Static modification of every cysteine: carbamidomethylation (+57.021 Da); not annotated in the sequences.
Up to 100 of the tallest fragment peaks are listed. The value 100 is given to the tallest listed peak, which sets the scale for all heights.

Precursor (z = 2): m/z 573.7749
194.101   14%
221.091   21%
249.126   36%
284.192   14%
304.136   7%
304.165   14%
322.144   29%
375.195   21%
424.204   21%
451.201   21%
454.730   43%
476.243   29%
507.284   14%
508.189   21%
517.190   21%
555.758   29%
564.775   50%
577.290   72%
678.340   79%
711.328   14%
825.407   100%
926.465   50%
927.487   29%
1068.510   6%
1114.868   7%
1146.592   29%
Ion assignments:
| m/z | ion |
|---|---|
| 221.091 | b2 |
| 304.165 | y2 |
| 322.144 | b3 |
| 375.195 | y3 |
| 451.201 | b4-H2O |
| 454.730 | y8-H2O^2+ |
| 476.243 | y4 |
| 564.775 | precursor-H2O^2+ |
| 577.290 | y5 |
| 678.340 | y6 |
| 825.407 | y7 |
| 926.465 | y8 |
Top hit: GYTFTTTAER
Conf.: 99%
Mods: none
Molecular formula: C50H75N13O18
Monoisotopic mass: 1145.5353 Da
Mass error: -0.0 ppm
Bond coverage: 7 of 9
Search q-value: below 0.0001
Precursor neutral mass: 1145.535 Da
Stretches of unproven order: G1-Y2, E9-R10

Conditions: Conditions of this sample: organism: Schwanniomyces etchellsii; strain: CECT 11406; material: yeast cells. Enzymatic digestion was performed using trypsin. The spectra were recorded on TripleTOF 6600+.